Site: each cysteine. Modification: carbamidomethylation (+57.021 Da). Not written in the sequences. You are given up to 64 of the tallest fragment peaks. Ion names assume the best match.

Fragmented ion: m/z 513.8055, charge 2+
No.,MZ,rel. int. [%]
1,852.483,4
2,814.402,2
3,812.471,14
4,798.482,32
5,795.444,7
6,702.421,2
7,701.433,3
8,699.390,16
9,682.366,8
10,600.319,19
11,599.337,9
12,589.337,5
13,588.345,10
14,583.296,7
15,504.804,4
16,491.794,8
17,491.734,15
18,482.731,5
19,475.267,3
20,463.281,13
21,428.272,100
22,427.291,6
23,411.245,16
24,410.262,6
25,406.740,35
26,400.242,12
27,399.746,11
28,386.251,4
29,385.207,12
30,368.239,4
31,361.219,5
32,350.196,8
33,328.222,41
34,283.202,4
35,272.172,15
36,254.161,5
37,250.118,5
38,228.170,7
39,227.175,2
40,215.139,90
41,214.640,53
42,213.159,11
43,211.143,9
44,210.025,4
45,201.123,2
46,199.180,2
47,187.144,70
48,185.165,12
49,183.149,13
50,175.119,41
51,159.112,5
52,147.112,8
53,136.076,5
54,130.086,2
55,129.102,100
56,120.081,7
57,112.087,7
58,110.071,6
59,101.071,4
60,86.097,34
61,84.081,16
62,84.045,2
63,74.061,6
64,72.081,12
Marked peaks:
  175.119 y1
  428.272 y3
  600.319 y5
  699.390 y6
  350.196 y6++
  812.471 y7
  406.740 y7++
  463.281 y8++
  215.139 b2
  328.222 b3
  427.291 b4
  599.337 b6
  410.262 y3-H2O
  411.245 y3-NH3
  583.296 y5-NH3
  682.366 y6-NH3
  795.444 y7-NH3
  74.061 a1
  187.144 a2
  504.804 precursor-H2O++
  185.165 int LV-CO
  199.180 int LL-CO
  213.159 int LV
  227.175 int LL
  254.161 int PR
  385.207 int LVGD
  72.081 immonium V
  86.097 immonium L/I
  112.087 immonium R-NH3
First choice: TLLVGDPRR
Conf.: firm
Modified residues: none | Elemental formula: C44H79N15O13 | Calculated mass: 1025.5982 Da | Precursor error: -1.7 ppm | Explained intensity: 61% | Bond coverage: 6 of 8 | Residues the ladder does not order: G5-D6, P7-R8
Probably co-isolated: VKPLLNVSR, charge 2, m/z 513.33; its peaks: b2 228.170, y3 361.219, y5 588.345, y6 701.433, y7 798.482

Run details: The sample is from Drosophila melanogaster. Digest: trypsin. What were the spectra measured on? Q Exactive.